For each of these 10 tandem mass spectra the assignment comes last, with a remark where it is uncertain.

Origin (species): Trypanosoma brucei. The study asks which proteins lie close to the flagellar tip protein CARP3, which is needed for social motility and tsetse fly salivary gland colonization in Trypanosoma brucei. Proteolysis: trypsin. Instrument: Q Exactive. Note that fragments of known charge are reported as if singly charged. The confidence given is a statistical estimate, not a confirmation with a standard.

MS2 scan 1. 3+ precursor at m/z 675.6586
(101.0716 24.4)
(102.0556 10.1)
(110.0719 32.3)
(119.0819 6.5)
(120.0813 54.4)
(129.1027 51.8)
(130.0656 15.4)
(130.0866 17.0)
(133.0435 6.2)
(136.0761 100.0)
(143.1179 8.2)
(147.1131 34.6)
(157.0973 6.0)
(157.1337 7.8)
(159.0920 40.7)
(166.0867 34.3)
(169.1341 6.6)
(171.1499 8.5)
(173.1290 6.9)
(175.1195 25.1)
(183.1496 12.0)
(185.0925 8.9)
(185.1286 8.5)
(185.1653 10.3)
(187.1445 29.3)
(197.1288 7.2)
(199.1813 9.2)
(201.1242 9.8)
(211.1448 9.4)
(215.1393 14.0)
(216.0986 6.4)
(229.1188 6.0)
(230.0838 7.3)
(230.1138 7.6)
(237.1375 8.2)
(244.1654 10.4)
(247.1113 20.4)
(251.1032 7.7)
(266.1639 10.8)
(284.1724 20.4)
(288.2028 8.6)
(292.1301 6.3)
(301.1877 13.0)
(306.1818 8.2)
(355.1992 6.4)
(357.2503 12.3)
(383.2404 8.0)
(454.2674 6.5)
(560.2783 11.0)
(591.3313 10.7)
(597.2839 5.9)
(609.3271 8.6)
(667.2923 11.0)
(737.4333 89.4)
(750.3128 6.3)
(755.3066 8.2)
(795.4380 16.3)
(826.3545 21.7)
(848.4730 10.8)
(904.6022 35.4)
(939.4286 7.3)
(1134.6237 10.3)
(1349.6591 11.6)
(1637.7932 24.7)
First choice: VM(ox)WSFVDDYQPSAVVHK at M+1 - very likely, 90%
Modifications: oxidation on M2 | Calculated monoisotopic mass: 2022.9509 Da | Observed mass: 2023.954 Da (M+1 peak)
Peaks accounted for: {"y1": 147.1131, "y2": 284.1724, "y3": 383.2404, "y7": 737.4333, "b2": 247.1113, "b5": 667.2923, "b16^2+": 939.4286, "y1-H2O": 129.1027, "y1-NH3": 130.0866, "y2-H2O": 266.1639, "int. PS-CO": 157.0973, "int. PS": 185.0925, "int. VH": 237.1375, "int. YQ": 292.1301, "int. PSAV": 355.1992, "int. PSAVV": 454.2674, "imm. Q": 101.0716, "imm. H": 110.0719, "imm. F": 120.0813, "imm. Y": 136.0761, "imm. W": 159.0920}

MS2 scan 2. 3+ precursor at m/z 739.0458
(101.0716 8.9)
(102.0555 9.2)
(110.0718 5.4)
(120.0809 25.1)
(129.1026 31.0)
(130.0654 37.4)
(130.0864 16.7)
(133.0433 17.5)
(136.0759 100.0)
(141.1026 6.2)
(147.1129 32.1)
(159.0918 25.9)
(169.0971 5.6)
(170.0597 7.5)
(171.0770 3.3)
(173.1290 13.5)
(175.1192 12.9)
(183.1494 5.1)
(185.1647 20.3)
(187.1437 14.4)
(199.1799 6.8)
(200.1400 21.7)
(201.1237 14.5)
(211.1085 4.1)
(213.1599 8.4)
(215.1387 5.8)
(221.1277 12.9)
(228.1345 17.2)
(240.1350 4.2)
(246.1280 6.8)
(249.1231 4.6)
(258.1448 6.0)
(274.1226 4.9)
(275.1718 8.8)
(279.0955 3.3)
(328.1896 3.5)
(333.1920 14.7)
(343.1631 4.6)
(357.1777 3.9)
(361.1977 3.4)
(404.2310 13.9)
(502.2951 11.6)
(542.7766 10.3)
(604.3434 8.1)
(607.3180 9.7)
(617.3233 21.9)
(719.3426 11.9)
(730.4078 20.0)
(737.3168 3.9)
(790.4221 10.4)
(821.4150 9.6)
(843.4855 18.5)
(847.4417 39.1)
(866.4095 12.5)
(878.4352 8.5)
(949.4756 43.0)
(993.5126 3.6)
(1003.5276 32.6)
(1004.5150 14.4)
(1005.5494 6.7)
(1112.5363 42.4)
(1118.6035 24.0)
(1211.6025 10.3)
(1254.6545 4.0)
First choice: VLDAAHVDQYVC(cam)LIDNIQK at M+1 - near certain, 99%
Modifications: carbamidomethylation on C12 | Calculated monoisotopic mass: 2213.1151 Da | Observed mass: 2214.116 Da (M+1 peak)
Peaks accounted for: {"y1": 147.1129, "y2": 275.1718, "y4": 502.2951, "y5": 617.3233, "y6": 730.4078, "y7": 843.4855, "y8": 1003.5276, "b2": 213.1599, "b3": 328.1896, "b6": 607.3180, "b8": 821.4150, "b9": 949.4756, "b10": 1112.5363, "b11": 1211.6025, "y1-H2O": 129.1026, "y1-NH3": 130.0864, "y2-NH3": 258.1448, "a2": 185.1647, "int. NI-CO": 200.1400, "int. NI": 228.1345, "int. C(cam)L-CO": 246.1280, "int. C(cam)L": 274.1226, "int. VDQ": 343.1631, "imm. Q": 101.0716, "imm. H": 110.0718, "imm. C(cam)": 133.0433, "imm. Y": 136.0759}

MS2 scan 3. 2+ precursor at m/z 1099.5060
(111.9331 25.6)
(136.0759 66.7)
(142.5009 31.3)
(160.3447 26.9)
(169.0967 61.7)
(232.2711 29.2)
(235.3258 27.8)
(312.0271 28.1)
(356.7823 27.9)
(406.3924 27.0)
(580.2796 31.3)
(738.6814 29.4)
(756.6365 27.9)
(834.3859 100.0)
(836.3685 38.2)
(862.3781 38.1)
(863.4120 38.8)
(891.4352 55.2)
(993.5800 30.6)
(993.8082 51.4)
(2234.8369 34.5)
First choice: ADVTSPFGSC(cam)EVISGEDEGLK at M+1 - toss-up, 55%
Observed mass: 2196.997 Da (M+1 peak)
Peaks accounted for: {"y8": 834.3859, "b9": 862.3781}

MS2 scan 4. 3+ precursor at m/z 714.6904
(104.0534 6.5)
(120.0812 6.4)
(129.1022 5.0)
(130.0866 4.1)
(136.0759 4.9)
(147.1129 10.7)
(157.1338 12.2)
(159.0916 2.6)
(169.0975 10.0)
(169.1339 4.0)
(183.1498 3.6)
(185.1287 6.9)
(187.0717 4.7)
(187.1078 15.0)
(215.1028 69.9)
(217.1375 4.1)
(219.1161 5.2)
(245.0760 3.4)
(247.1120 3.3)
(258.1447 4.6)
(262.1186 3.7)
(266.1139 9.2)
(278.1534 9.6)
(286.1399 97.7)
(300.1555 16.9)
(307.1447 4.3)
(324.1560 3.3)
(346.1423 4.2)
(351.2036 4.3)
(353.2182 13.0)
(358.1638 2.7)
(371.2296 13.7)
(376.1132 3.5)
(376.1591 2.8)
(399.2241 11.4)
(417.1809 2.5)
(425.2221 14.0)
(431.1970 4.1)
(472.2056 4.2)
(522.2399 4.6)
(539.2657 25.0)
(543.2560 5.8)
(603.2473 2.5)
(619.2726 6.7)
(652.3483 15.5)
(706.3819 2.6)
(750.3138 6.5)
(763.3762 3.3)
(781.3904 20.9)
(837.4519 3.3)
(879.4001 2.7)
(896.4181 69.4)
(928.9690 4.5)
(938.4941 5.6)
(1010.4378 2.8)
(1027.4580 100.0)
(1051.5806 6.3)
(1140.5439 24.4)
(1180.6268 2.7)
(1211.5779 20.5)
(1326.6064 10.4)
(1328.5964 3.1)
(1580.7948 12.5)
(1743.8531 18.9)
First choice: EGPLYARPGLDEFFQLC(cam)K at M+2 - very likely, 85%
Modifications: carbamidomethylation on C17 | Calculated monoisotopic mass: 2139.0459 Da | Observed mass: 2141.049 Da (M+2 peak)
Peaks accounted for: {"y1": 147.1129, "y2": 307.1447, "y13": 1580.7948, "y14": 1743.8531, "y15^2+": 928.9690, "b2": 187.0717, "y1-H2O": 129.1022, "y1-NH3": 130.0866, "b3-H2O": 266.1139, "imm. F": 120.0812, "imm. Y": 136.0759}

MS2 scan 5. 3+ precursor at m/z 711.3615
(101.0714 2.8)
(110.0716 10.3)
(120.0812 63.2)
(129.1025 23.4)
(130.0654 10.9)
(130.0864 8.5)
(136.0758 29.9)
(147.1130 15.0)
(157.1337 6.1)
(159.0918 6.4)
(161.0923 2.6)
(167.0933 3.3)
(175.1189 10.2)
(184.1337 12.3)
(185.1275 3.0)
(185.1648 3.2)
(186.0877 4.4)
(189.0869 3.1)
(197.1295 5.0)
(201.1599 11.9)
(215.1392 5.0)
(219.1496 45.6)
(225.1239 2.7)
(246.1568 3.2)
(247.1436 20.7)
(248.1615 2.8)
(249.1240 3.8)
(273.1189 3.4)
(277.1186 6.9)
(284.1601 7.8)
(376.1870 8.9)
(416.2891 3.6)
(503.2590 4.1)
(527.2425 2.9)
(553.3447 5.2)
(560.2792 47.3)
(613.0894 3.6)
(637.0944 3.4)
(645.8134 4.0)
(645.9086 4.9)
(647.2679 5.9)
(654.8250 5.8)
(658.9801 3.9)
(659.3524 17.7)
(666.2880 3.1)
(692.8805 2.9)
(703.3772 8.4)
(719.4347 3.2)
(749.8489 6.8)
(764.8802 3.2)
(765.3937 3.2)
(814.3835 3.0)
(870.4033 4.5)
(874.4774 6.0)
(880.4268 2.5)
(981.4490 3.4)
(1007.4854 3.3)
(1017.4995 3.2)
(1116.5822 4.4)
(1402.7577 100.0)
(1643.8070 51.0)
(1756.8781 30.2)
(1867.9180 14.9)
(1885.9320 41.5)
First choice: VFEIDFAH(cam)NQPSHHGVIK - likely, 70%
Observed mass: 2131.063 Da
Peaks accounted for: {"y1": 147.1130, "y4": 416.2891, "y5": 553.3447, "y8": 874.4774, "y10": 1116.5822, "y13^2+": 764.8802, "y14": 1643.8070, "y15": 1756.8781, "y16": 1885.9320, "b2": 247.1436, "b3": 376.1870, "y1-H2O": 129.1025, "y1-NH3": 130.0864, "y16-H2O": 1867.9180, "a2": 219.1496, "int. FE-CO": 249.1240, "int. FE": 277.1186, "imm. Q": 101.0714, "imm. H": 110.0716, "imm. F": 120.0812}

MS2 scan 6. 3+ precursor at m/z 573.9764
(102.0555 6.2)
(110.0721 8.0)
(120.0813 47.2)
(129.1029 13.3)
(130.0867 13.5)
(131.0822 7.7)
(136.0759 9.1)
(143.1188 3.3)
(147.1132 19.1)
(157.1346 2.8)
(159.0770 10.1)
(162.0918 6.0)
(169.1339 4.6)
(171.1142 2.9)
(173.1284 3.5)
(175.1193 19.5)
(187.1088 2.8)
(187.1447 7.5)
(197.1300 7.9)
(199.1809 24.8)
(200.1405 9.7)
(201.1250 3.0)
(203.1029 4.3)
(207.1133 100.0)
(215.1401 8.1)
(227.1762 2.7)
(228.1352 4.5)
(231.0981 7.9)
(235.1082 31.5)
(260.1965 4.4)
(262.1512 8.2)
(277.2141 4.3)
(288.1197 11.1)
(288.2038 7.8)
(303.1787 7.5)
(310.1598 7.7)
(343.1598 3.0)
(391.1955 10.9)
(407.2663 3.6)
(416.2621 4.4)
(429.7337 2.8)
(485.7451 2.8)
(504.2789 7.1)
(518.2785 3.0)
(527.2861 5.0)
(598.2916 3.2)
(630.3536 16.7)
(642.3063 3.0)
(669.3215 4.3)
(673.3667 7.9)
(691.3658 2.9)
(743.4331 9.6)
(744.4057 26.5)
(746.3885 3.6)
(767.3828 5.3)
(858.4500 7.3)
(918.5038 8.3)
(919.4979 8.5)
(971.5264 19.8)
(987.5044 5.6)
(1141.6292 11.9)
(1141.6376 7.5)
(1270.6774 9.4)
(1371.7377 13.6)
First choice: SFLTEGLNIAHEFIK at M+1 - near certain, 98%
Modifications: none | Calculated monoisotopic mass: 1717.9039 Da | Observed mass: 1718.907 Da (M+1 peak)
Peaks accounted for: {"y1": 147.1132, "y2": 260.1965, "y3": 407.2663, "y5": 673.3667, "y6": 744.4057, "y8": 971.5264, "y10": 1141.6376, "y11": 1270.6774, "y12": 1371.7377, "b2": 235.1082, "y1-H2O": 129.1029, "y1-NH3": 130.0867, "a2": 207.1133, "int. GL-CO": 143.1188, "int. GL": 171.1142, "int. LT-CO": 187.1447, "int. LT-H2O": 197.1300, "int. LN-CO": 200.1405, "int. TE-CO": 203.1029, "int. LT": 215.1401, "int. LN": 228.1352, "int. TE": 231.0981, "int. TEG": 288.1197, "imm. E": 102.0555, "imm. H": 110.0721, "imm. F": 120.0813}

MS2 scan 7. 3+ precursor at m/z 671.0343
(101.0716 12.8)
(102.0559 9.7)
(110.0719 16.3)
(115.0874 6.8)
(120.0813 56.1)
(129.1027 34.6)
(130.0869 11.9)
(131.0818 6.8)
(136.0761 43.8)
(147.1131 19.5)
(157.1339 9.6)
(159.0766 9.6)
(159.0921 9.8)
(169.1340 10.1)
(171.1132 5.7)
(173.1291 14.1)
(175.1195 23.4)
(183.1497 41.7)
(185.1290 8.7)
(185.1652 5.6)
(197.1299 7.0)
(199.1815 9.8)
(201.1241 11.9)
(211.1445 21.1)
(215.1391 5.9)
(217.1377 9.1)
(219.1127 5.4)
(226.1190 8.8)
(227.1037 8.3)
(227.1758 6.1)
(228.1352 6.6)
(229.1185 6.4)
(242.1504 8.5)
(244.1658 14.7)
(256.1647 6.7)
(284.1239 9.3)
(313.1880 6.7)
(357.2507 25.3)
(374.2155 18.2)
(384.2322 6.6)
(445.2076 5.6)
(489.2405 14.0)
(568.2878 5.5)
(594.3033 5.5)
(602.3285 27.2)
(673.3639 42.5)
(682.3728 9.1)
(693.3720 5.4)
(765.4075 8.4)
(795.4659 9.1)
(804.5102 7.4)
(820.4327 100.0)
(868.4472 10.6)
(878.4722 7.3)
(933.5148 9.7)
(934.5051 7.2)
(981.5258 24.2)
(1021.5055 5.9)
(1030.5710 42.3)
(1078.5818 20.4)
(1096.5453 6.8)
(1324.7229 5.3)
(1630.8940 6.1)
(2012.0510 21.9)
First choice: PVKEDLLGEPIFALDAQR - near certain, 99%
Modifications: none | Calculated monoisotopic mass: 2010.0786 Da | Observed mass: 2010.081 Da
Peaks accounted for: {"y1": 175.1195, "y3": 374.2155, "y4": 489.2405, "y5": 602.3285, "y6": 673.3639, "y7": 820.4327, "y8": 933.5148, "y9": 1030.5710, "b2": 197.1299, "b6": 682.3728, "b7": 795.4659, "b9": 981.5258, "b10": 1078.5818, "a2": 169.1340, "int. AL-CO": 157.1339, "int. LG": 171.1132, "int. PI-CO": 183.1497, "int. AL": 185.1290, "int. LL-CO": 199.1815, "int. DL-CO": 201.1241, "int. PI": 211.1445, "int. FA": 219.1127, "int. EP": 227.1037, "int. LL": 227.1758, "int. DL": 229.1185, "int. GEP": 284.1239, "imm. Q": 101.0716, "imm. E": 102.0559, "imm. F": 120.0813}

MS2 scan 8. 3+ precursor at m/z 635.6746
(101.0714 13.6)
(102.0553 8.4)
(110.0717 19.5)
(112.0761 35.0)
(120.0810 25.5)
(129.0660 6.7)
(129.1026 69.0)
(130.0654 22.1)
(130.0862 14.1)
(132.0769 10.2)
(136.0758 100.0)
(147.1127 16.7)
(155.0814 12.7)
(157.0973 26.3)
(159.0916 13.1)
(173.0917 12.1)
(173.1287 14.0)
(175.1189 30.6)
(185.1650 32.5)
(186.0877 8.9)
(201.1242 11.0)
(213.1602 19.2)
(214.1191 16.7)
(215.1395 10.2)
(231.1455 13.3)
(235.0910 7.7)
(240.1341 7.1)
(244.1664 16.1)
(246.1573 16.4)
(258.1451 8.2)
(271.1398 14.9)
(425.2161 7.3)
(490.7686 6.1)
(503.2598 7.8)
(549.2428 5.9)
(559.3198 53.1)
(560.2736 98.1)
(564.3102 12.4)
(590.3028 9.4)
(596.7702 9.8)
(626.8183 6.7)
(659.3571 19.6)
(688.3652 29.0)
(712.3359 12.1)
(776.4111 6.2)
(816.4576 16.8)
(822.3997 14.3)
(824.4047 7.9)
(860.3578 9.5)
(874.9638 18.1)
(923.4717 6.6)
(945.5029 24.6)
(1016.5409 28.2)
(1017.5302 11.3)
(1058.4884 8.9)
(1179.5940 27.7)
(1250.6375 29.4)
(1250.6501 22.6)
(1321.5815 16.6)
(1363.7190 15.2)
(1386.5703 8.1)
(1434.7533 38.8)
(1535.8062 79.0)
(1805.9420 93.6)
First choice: VGGK(fo)TAIAYAEKEPSSLR - very likely, 90%
Modifications: formylation on K4 | Calculated monoisotopic mass: 1904.0003 Da | Observed mass: 1904.002 Da
Peaks accounted for: {"y1": 175.1189, "y5": 559.3198, "y6": 688.3652, "y7": 816.4576, "y8": 945.5029, "y9": 1016.5409, "y10": 1179.5940, "y10^2+": 590.3028, "y11": 1250.6375, "y12": 1363.7190, "y13": 1434.7533, "y14": 1535.8062, "y16^2+": 874.9638, "y17": 1805.9420, "b2": 157.0973, "b3": 214.1191, "a2": 129.1026, "int. TA-H2O": 155.0814, "int. TA": 173.0917, "int. SL-CO": 173.1287, "int. SL": 201.1242, "int. K(fo)T-H2O": 240.1341, "int. K(fo)T": 258.1451, "int. GGK(fo)": 271.1398, "imm. E": 102.0553, "imm. Y": 136.0758}

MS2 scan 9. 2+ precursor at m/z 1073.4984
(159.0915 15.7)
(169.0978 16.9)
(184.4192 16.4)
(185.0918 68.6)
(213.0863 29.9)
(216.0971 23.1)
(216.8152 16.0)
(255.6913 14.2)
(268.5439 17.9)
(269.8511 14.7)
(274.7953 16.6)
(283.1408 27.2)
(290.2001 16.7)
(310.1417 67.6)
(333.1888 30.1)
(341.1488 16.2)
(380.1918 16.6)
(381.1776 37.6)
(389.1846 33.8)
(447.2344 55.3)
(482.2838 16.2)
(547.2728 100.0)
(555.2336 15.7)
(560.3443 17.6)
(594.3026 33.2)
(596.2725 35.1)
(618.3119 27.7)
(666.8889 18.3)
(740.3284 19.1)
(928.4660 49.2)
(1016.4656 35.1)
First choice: DPPANTSGGPVNESDLFNWK at M+1 - very likely, 90%
Modifications: none | Calculated monoisotopic mass: 2143.9811 Da | Observed mass: 2144.982 Da (M+1 peak)
Peaks accounted for: {"y2": 333.1888, "y3": 447.2344, "y4": 594.3026, "b2": 213.0863, "b3": 310.1417, "b4": 381.1776, "b6": 596.2725, "b8": 740.3284, "a2": 185.0918, "int. PA": 169.0978, "int. NT": 216.0971, "int. PAN": 283.1408, "int. PPAN": 380.1918, "imm. W": 159.0915}

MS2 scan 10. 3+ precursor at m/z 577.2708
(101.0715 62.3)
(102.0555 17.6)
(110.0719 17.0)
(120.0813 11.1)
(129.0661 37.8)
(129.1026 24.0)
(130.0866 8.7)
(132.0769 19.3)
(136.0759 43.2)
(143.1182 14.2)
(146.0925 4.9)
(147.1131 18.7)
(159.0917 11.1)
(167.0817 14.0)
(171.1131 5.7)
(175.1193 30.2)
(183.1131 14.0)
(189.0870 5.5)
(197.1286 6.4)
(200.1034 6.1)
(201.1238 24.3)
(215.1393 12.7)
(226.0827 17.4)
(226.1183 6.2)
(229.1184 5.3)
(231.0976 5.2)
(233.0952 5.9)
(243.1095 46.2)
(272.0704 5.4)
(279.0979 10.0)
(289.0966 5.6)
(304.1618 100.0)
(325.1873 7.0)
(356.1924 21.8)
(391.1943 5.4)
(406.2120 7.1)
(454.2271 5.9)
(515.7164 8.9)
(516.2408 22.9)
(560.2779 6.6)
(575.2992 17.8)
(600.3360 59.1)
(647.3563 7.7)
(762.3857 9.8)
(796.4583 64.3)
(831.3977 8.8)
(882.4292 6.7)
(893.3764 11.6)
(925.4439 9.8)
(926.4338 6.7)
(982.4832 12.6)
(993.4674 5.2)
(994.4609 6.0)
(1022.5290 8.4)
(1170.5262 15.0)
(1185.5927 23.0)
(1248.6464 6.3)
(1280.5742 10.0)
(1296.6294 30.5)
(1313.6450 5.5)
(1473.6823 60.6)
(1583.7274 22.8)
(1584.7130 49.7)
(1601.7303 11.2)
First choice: GAQC(cam)QYLHE(me)LPDER - very likely, 85%
Modifications: carbamidomethylation on C4 and methylation on E9 | Calculated monoisotopic mass: 1728.7890 Da | Observed mass: 1728.791 Da
Peaks accounted for: {"y1": 175.1193, "y2": 304.1618, "y4": 516.2408, "y8": 1022.5290, "y9": 1185.5927, "y10": 1313.6450, "y11": 1473.6823, "y12": 1601.7303, "b2": 129.0661, "y10-NH3": 1296.6294, "y12-H2O": 1583.7274, "y12-NH3": 1584.7130, "a2": 101.0715, "int. AQ": 200.1034, "int. QC(cam)": 289.0966, "imm. E": 102.0555, "imm. H": 110.0719, "imm. Y": 136.0759}